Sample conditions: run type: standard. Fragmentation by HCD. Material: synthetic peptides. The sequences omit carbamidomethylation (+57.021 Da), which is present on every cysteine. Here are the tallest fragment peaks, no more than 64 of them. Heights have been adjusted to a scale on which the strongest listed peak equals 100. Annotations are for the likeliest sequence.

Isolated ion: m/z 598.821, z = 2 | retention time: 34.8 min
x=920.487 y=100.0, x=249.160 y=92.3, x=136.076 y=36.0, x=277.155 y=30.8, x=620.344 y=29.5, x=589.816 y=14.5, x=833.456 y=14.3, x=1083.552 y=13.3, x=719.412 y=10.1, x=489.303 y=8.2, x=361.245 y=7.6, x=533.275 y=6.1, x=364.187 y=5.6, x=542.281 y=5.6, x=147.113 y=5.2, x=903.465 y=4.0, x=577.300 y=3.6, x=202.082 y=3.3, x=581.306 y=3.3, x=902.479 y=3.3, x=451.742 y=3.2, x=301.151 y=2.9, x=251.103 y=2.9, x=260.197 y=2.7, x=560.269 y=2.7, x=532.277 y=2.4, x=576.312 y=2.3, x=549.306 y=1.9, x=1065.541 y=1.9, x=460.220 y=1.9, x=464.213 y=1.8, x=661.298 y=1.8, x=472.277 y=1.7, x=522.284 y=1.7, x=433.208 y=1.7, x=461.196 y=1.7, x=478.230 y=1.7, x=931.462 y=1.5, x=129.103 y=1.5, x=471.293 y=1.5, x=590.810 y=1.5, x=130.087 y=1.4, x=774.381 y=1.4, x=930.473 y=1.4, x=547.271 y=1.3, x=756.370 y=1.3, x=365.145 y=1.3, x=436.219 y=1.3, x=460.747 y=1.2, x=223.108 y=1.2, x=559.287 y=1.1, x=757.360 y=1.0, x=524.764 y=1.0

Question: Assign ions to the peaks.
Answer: y(1)-H2O = 129.103, y(1)-NH3 = 130.087, immonium Y = 136.076, y(1) = 147.113, int. SN = 202.082, int. YS-CO = 223.108, a(2) = 249.160, int. YS = 251.103, y(2) = 260.197, b(2) = 277.155, int. SNV = 301.151, y(3) = 361.245, b(3) = 364.187, int. YSN = 365.145, y(8)-H2O++ = 451.742, b(4)-H2O = 460.220, y(8)++ = 460.747, int. YSNV = 464.213, y(4)-H2O = 471.293, y(4)-NH3 = 472.277, b(4) = 478.230, y(4) = 489.303, y(9)-H2O++ = 533.275, y(9)++ = 542.281, a(5) = 549.306, b(5)-H2O = 559.287, b(5)-NH3 = 560.269, b(5) = 577.300, parent-H2O++ = 589.816, y(5) = 620.344, y(6) = 719.412, y(7) = 833.456, y(8)-H2O = 902.479, y(8)-NH3 = 903.465, y(8) = 920.487, y(9)-H2O = 1065.541, y(9) = 1083.552

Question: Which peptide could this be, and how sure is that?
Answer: LYSNVMQTLK, probability 99%

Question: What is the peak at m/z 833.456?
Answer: The ion y(7) gives the peak at m/z 833.456; it corresponds to the last 7 residues (NVMQTLK), charge 1+.

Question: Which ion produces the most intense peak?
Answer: The signal at m/z 920.487 is annotated y(8): the last 8 residues (SNVMQTLK), charge 1+.

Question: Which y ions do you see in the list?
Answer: y1, y2, y3, y4, y5, y6, y7, y8 and y9.

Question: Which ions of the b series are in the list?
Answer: b2, b3, b4 and b5.